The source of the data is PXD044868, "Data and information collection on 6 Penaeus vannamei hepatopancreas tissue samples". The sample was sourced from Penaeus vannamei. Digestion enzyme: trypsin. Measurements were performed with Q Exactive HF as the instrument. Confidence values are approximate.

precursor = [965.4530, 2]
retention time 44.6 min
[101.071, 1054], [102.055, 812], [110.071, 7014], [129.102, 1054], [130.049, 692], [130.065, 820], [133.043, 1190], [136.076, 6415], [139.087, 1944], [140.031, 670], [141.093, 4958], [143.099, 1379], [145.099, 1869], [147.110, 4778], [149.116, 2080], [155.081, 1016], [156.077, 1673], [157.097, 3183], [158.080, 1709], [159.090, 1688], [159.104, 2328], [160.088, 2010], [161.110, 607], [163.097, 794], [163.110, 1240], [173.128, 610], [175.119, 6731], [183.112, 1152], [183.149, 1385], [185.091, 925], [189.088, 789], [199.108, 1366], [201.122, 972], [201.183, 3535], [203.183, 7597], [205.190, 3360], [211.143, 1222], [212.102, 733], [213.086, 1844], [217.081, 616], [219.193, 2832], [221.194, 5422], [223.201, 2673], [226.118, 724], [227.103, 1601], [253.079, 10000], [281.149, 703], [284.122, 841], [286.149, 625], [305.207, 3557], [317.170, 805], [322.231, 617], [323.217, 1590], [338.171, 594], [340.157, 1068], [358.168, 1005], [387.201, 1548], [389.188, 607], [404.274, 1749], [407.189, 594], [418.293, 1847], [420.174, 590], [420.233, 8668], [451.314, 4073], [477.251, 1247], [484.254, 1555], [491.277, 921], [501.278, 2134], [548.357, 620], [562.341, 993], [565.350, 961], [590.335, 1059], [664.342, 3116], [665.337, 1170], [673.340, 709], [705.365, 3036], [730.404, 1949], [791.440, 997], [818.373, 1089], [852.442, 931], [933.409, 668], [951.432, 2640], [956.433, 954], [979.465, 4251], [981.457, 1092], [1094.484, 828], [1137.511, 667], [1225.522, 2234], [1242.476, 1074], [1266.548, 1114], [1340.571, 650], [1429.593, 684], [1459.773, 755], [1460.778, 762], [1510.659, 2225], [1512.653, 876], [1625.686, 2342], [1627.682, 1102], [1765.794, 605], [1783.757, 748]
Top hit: [+304.2054]-DGLDMDWEYPTQR (very high, 99%)
Modifications: an iTRAQ 8-plex tag on the N-terminus
Chemical formula: C77[13C]7H124N21[15N]O28S
Calculated mass: 1928.8881 Da
Cleavages seen: 10 of 12
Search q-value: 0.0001
Neutral mass: 1928.891 Da
Order not shown by the fragments: P10-Q12
Peak assignments: y1 175.12, y4 501.28, y5 664.34, y7 979.47, y8 1094.48, y9 1225.52, y10 1340.57, y12 1510.66, b1 420.23, b2 477.25, b3 590.34, b4 705.37, b6 951.43, b7 1137.51, b8 1266.55, b9 1429.59, y2-NH3 286.15, y3-NH3 387.20, y4-NH3 484.25, b6-H2O 933.41, a3 562.34, precursor-H2O++ 956.43, Q immonium 101.07, E immonium 102.06, Y immonium 136.08, W immonium 159.09